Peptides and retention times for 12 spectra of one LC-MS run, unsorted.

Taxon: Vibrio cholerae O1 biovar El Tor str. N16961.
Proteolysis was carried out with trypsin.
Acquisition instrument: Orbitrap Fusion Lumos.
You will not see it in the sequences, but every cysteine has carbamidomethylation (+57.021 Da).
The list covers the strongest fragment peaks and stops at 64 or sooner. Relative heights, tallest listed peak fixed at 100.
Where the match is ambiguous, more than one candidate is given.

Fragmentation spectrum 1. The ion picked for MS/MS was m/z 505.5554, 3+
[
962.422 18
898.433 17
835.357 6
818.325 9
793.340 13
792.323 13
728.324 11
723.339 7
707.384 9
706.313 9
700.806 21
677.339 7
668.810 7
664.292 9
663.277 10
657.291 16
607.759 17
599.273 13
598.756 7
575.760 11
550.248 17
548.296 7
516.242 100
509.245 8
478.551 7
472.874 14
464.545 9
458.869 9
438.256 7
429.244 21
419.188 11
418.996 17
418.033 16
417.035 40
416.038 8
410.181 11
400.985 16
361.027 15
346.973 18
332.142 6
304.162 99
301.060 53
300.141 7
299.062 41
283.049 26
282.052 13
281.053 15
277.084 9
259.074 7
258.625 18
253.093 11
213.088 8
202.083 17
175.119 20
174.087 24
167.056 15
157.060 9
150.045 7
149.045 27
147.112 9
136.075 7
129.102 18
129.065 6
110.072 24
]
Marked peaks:
y1 +R: 175.12
y2 +E: 304.16
y3 +D: 419.19
y4 +P: 516.24
y4²⁺: 258.63
y5 +M(ox): 663.28
y5²⁺: 332.14
y6 +E: 792.32
y8 +GI: 962.42
y9²⁺ +H: 550.25
y10²⁺ +D: 607.76
y11²⁺ +V: 657.29
y12²⁺ +S: 700.81
b2 +NS: 202.08
b7: 723.34
y5-CH4SO²⁺: 300.14
y6-CH4SO: 728.32
y10-CH4SO²⁺: 575.76
y10-H2O²⁺: 598.76
y12-CH4SO²⁺: 668.81
b7-NH3: 706.31
b8-NH3: 835.36
a2: 174.09
int. PD: 213.09
int. DH: 253.09
int. EM(ox)-H2O: 259.07
int. EM(ox): 277.08
H immonium: 110.07
Interpretation: NSVDHGIEM(ox)PDER (almost certain)
RT: 12.9 min

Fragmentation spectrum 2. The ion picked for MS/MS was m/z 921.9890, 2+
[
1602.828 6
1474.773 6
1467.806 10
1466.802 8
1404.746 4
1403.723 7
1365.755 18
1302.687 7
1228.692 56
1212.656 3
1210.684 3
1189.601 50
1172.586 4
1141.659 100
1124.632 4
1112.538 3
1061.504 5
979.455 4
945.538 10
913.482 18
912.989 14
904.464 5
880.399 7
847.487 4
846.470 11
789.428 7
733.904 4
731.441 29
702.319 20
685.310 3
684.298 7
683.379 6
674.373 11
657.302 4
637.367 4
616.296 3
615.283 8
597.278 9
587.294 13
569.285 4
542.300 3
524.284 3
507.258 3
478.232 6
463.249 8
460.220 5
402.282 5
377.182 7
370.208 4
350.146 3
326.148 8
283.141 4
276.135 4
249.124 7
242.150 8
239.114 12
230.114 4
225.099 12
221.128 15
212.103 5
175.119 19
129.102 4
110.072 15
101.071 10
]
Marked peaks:
y1 +R: 175.12
y3 +VK: 402.28
y6 +SIE: 731.44
y7 +D: 846.47
y8 +V: 945.54
y10 +PV: 1141.66
y11 +S: 1228.69
y12 +H: 1365.76
y12²⁺: 683.38
y13 +T: 1466.80
y13²⁺: 733.90
b2 +TF: 249.12
b3 +Q: 377.18
b4 +T: 478.23
b5 +H: 615.28
b6 +S: 702.32
b10: 1112.54
y10-NH3: 1124.63
y11-H2O: 1210.68
y12-H2O²⁺: 674.37
b4-H2O: 460.22
b5-H2O: 597.28
a2: 221.13
a5: 587.29
precursor-H2O²⁺: 912.99
precursor-NH3²⁺: 913.48
int. QT-H2O: 212.10
int. HS: 225.10
int. QT: 230.11
int. TH: 239.11
int. FQ: 276.14
int. THS: 326.15
Q immonium: 101.07
H immonium: 110.07
y13 isotope: 1467.81
Interpretation: TFQTHSPVVDSIEVKR (almost certain)
Further peaks fit a co-eluting peptide: LQQATLPIVSNTDCRK [z=2] - b2 242.15, b3 370.21, y7 880.40, y10 1189.60, y11 1302.69, y13 1474.77, y14 1602.83
RT: 17.6 min

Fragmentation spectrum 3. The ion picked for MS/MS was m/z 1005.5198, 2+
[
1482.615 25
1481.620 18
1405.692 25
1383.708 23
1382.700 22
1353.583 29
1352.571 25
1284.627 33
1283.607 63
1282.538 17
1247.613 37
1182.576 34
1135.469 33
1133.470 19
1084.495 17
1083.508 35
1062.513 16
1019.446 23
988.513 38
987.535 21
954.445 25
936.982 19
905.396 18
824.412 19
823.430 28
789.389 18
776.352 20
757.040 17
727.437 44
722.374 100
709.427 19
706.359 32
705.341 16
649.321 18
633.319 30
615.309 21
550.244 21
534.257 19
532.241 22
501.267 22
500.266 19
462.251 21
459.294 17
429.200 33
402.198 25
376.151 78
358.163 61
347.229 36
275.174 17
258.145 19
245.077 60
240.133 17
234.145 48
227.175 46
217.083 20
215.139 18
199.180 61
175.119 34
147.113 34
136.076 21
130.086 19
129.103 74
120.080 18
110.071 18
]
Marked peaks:
y1 +K: 147.11
y2 +S: 234.15
y3 +L: 347.23
y4 +D: 462.25
y6 +PY: 722.37
y7 +T: 823.43
y8 +M: 954.45
y9 +E: 1083.51
y10 +V: 1182.58
y11 +T: 1283.61
y12 +V: 1382.70
b2 +IL: 227.18
b5 +TGD: 500.27
b7 +KV: 727.44
y1-H2O: 129.10
y1-NH3: 130.09
y6-NH3: 705.34
y11-H2O²⁺: 633.32
b7-H2O: 709.43
a2: 199.18
int. PYD: 376.15
int. TGDK: 402.20
Y immonium: 136.08
y12 isotope: 1383.71
Interpretation: ILTGDKVTVEMTPYDLSK (highly likely)
RT: 21.2 min

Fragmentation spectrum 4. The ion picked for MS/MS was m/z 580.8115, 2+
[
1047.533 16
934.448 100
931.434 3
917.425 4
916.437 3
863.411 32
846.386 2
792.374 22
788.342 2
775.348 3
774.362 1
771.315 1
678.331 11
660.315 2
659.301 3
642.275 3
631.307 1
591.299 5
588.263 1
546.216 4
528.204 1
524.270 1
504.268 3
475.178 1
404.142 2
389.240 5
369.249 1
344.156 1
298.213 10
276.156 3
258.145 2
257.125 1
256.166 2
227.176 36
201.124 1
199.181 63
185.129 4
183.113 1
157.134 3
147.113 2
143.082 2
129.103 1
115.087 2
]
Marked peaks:
y1 +K: 147.11
y2 +E: 276.16
y3 +I: 389.24
y4 +D: 504.27
y5 +S: 591.30
y6 +S: 678.33
y7 +N: 792.37
y8 +A: 863.41
y9 +A: 934.45
y10 +L: 1047.53
y10²⁺: 524.27
b2 +IL: 227.18
b3 +A: 298.21
b4 +A: 369.25
y1-H2O: 129.10
y2-H2O: 258.15
y6-H2O: 660.32
y7-H2O: 774.36
y7-NH3: 775.35
y8-NH3: 846.39
y9-H2O: 916.44
y9-NH3: 917.43
a2: 199.18
int. AA-CO: 115.09
int. AA: 143.08
int. LA-CO: 157.13
int. LA: 185.13
int. LAA: 256.17
int. AAN: 257.13
int. AANS: 344.16
int. NSSD: 404.14
Interpretation: ILAANSSDIEK (almost certain)
RT: 14.8 min

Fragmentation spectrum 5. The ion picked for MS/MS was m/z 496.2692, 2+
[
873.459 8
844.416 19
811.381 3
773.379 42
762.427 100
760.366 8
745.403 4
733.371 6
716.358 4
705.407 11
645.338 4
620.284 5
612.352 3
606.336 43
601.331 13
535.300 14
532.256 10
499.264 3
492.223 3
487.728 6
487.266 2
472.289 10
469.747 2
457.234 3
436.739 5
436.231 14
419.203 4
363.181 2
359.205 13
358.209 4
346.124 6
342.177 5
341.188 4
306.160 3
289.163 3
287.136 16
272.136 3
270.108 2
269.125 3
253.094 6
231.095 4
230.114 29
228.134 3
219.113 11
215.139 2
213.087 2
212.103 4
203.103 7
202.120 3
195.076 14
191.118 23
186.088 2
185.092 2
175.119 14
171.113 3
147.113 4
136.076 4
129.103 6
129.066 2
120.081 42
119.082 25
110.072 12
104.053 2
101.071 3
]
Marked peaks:
y1 +R: 175.12
y2 +N: 289.16
y3 +F: 436.23
y4 +V: 535.30
y5 +A: 606.34
y6 +V: 705.41
y7 +G: 762.43
b2 +TQ: 230.11
b3 +G: 287.14
y2-NH3: 272.14
y3-NH3: 419.20
y7-NH3: 745.40
y8-NH3: 873.46
b2-H2O: 212.10
b2-NH3: 213.09
b3-H2O: 269.13
b3-NH3: 270.11
a2: 202.12
precursor-H2O²⁺: 487.27
int. VA: 171.11
int. QG: 186.09
int. GVA: 228.13
Q immonium: 101.07
F immonium: 120.08
Interpretation: TQGVAVFNR (almost certain)
Further peaks fit a co-eluting peptide: FAGDELPSR [z=2] - b2 219.11, y3 359.21, y4 472.29, y5 601.33, y6 716.36, y7 773.38, y8 844.42
RT: 15.9 min

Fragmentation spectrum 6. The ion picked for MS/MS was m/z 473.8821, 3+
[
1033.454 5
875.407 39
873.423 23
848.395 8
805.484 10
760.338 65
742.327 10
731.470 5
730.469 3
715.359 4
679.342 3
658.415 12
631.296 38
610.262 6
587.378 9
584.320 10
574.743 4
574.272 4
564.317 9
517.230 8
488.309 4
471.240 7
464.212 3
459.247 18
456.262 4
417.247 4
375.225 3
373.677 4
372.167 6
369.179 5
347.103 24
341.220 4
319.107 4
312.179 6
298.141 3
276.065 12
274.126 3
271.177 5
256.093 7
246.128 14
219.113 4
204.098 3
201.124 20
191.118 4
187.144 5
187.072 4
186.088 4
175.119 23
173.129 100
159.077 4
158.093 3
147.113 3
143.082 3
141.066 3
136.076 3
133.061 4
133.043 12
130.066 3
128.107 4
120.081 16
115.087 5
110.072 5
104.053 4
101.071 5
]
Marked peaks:
y1 +R: 175.12
y2 +H: 312.18
y3 +F: 459.25
y4 +D: 574.27
y5 +G: 631.30
y6 +E: 760.34
y7 +I: 873.42
y8 +C: 1033.45
y8²⁺: 517.23
y9²⁺ +D: 574.74
y10²⁺ +A: 610.26
b2 +SL: 201.12
y1-NH3: 158.09
y6-H2O: 742.33
b4-H2O: 369.18
a2: 173.13
int. AD-CO: 159.08
int. AD: 187.07
int. DC: 276.07
int. ADC: 347.10
H immonium: 110.07
F immonium: 120.08
C(cam) immonium: 133.04
Interpretation: SLADCIEGDFHR (almost certain)
Further peaks fit a co-eluting peptide: AAFAVLVEK [z=2] - b2 143.08, y1 147.11, y3 375.23, y4 488.31, y5 587.38, y6 658.42, y7 805.48
RT: 21.0 min

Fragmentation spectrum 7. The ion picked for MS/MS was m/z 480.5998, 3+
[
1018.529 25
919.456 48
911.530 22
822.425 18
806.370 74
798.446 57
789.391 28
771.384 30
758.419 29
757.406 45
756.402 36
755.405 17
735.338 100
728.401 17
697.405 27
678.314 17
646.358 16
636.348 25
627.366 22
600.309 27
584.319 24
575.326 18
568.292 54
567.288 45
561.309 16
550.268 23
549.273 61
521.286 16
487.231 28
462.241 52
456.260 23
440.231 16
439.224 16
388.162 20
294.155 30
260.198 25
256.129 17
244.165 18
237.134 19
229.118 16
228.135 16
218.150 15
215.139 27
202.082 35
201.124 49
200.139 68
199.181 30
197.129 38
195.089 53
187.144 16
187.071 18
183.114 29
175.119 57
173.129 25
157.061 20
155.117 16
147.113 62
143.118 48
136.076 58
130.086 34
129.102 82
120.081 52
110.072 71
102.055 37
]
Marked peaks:
y1 +K: 147.11
y2 +A: 218.15
y4 +TH: 456.26
y5 +Q: 584.32
y6 +L: 697.41
y7 +T: 798.45
y8 +L: 911.53
b2 +SN: 202.08
y1-H2O: 129.10
y1-NH3: 130.09
y2-H2O: 200.14
y2-NH3: 201.12
y4-NH3: 439.22
y5-NH3: 567.29
H immonium: 110.07
Interpretation: SNVDLLTLQTHAK (almost certain)
RT: 18.6 min

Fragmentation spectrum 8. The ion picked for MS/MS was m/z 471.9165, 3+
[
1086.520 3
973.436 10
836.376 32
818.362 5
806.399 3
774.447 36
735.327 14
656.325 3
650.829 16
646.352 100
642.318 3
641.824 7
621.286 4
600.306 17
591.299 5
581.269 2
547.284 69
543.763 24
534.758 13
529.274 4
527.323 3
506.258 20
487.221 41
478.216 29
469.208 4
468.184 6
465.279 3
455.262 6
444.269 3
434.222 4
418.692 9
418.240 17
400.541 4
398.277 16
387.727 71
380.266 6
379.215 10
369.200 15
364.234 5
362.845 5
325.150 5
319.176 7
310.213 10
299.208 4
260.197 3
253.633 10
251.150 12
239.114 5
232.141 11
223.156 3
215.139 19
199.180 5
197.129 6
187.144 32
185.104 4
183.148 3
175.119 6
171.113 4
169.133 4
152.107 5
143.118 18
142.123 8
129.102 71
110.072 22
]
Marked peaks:
y1 +R: 175.12
y2 +G: 232.14
y3 +H: 369.20
y3²⁺: 185.10
y4 +H: 506.26
y4²⁺: 253.63
y5 +D: 621.29
y6 +N: 735.33
y7 +T: 836.38
y7²⁺: 418.69
y8 +H: 973.44
y8²⁺: 487.22
y9 +L: 1086.52
y9²⁺: 543.76
y9³⁺: 362.85
y10²⁺ +I: 600.31
y10³⁺: 400.54
y11²⁺ +T: 650.83
y11³⁺: 434.22
b2 +LT: 215.14
y7-H2O: 818.36
y8-H2O²⁺: 478.22
y9-H2O²⁺: 534.76
y10-H2O²⁺: 591.30
y11-H2O²⁺: 641.82
y11-NH3²⁺: 642.32
b2-H2O: 197.13
b3-H2O: 310.21
a2: 187.14
int. LH-CO: 223.16
int. HT: 239.11
int. LH: 251.15
int. ILH: 364.23
int. TILH: 465.28
int. HTND: 468.18
H immonium: 110.07
Interpretation: LTILHTNDHHGR (almost certain)
Further peaks fit a co-eluting peptide: GIKVEVSGR [z=2] - b2 171.11, b3 299.21, y3 319.18, b4 398.28, y4 418.24, b5 527.32, y5 547.28, y6 646.35, y7 774.45
RT: 13.0 min

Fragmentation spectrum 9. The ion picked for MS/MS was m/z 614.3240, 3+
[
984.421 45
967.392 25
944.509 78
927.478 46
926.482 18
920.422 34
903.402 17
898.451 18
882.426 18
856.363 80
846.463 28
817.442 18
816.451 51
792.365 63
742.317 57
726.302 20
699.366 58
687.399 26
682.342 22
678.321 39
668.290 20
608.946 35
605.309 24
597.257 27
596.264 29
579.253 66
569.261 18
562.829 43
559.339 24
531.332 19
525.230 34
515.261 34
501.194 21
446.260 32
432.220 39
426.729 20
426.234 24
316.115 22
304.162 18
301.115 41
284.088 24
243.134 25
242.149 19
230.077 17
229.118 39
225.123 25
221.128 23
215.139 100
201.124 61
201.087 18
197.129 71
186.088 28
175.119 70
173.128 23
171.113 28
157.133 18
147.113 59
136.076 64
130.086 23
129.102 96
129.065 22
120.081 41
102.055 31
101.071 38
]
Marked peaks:
y1 +K: 147.11
y4 +DAI: 446.26
y5 +I: 559.34
y6 +Q: 687.40
y7 +E: 816.45
y8 +Q: 944.51
b2 +VE: 229.12
b6: 699.37
y1-H2O: 129.10
y1-NH3: 130.09
y8-H2O: 926.48
y8-NH3: 927.48
b6-NH3: 682.34
a2: 201.12
Q immonium: 101.07
E immonium: 102.06
Interpretation: VEKLDNPTQEQIDAIK (almost certain)
RT: 17.8 min

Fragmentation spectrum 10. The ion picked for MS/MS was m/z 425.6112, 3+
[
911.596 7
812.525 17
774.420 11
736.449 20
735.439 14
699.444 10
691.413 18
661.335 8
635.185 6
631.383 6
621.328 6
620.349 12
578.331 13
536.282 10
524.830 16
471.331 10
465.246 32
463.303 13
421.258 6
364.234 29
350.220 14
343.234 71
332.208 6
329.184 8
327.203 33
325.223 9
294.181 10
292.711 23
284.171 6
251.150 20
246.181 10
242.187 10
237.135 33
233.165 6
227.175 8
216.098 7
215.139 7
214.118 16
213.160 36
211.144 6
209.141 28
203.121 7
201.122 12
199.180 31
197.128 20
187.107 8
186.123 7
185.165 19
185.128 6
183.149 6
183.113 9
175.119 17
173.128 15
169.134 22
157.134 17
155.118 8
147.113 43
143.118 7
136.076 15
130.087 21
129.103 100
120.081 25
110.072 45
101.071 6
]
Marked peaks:
y1 +K: 147.11
y2 +V: 246.18
y3 +P: 343.23
y4 +K: 471.33
y5²⁺ +L: 292.71
y6 +D: 699.44
y6²⁺: 350.22
y7 +L: 812.53
y8 +V: 911.60
y9²⁺ +H: 524.83
b2 +LL: 227.18
b3 +H: 364.23
b4 +V: 463.30
b6 +LD: 691.41
y1-H2O: 129.10
y1-NH3: 130.09
y3-H2O: 325.22
a2: 199.18
int. HVLD: 465.25
H immonium: 110.07
Interpretation: LLHVLDLKPVK (almost certain)
RT: 19.9 min

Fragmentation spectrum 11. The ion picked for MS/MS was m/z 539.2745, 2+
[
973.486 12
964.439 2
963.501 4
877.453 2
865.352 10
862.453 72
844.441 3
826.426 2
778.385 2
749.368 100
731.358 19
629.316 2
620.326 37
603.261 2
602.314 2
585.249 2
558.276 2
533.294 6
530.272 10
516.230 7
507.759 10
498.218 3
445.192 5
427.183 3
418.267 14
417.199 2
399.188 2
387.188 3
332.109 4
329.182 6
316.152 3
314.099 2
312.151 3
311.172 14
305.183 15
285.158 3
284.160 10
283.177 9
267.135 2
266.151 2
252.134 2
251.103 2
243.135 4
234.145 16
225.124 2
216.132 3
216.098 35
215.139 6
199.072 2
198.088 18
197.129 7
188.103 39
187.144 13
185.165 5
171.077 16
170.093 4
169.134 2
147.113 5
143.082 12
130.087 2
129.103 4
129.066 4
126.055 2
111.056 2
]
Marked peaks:
y1 +K: 147.11
y2 +S: 234.15
y3 +A: 305.18
y4 +L: 418.27
y5 +D: 533.29
y6 +S: 620.33
y7 +E: 749.37
y8 +I: 862.45
y9 +T: 963.50
b2 +NT: 216.10
b3 +I: 329.18
y1-H2O: 129.10
y1-NH3: 130.09
y2-H2O: 216.13
y6-H2O: 602.31
y7-H2O: 731.36
y8-H2O: 844.44
b2-H2O: 198.09
b2-NH3: 199.07
b3-H2O: 311.17
a2: 188.10
precursor-H2O²⁺: 530.27
int. TI-CO: 187.14
int. TI-H2O: 197.13
int. TI: 215.14
int. IE-H2O: 225.12
int. IE: 243.14
int. ESD-H2O: 314.10
int. SDL: 316.15
int. ESD: 332.11
int. SDLA: 387.19
int. IESD: 445.19
Interpretation: NTIESDLASK (almost certain)
RT: 16.1 min

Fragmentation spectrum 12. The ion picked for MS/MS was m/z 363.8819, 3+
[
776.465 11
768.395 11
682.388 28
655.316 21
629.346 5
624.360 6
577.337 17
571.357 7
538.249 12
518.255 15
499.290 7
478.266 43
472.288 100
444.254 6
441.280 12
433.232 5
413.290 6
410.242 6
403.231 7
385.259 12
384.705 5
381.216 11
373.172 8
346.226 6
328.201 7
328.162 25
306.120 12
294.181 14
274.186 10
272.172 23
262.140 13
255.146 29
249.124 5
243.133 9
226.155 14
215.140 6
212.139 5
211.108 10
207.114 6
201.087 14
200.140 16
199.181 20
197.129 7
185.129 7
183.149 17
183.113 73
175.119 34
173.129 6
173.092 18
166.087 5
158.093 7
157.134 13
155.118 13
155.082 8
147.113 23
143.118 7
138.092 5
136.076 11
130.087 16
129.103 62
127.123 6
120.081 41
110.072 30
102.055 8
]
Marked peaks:
y1 +K: 147.11
y2 +F: 294.18
y3 +S: 381.22
y4 +P: 478.27
y5 +V: 577.34
y7 +AK: 776.47
b2 +IA: 185.13
y1-H2O: 129.10
y1-NH3: 130.09
y8-H2O²⁺: 444.25
a2: 157.13
E immonium: 102.06
F immonium: 120.08
Interpretation: IAEAKVPSFK (almost certain)
RT: 15.8 min